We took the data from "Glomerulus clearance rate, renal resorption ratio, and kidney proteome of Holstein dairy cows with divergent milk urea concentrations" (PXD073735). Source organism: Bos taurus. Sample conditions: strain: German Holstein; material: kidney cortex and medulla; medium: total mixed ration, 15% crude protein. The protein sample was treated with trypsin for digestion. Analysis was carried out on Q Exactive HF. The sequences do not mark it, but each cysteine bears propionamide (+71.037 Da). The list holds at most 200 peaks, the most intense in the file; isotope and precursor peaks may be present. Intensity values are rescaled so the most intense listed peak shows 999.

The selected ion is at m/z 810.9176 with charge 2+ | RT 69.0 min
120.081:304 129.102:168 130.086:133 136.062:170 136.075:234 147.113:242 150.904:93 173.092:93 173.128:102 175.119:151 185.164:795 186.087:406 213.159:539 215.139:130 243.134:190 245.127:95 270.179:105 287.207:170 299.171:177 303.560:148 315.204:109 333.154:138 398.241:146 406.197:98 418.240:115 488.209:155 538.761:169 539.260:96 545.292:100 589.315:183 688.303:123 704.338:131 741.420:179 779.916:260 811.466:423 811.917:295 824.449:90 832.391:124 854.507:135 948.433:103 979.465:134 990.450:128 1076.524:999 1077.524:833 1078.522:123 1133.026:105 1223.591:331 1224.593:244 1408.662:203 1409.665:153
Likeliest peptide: VIGQFPFQDAELEK
Confidence in the match: secure, 99%
Mods: none
Intensity explained: 69%
Backbone bonds with an ion: 9 of 13
Ion assignments:
147.113 y1 +K
589.315 y5
704.338 y6 +D
832.391 y7 +Q
979.465 y8 +F
1076.524 y9 +P
538.761 y9^2
1223.591 y10 +F
1408.662 y12 +GQ
213.159 b2 +VI
270.179 b3 +G
398.241 b4 +Q
129.102 y1-18
130.086 y1-17
185.164 a2
186.087 internal GQ
215.139 internal EL-28
243.134 internal EL
245.127 internal FP
299.171 internal IGQ
333.154 internal GQF
488.209 internal PFQD
120.081 imm F
539.260 y9^2 M+1
1077.524 y9 M+1
1078.522 y9 M+2
1224.593 y10 M+1
1409.665 y12 M+1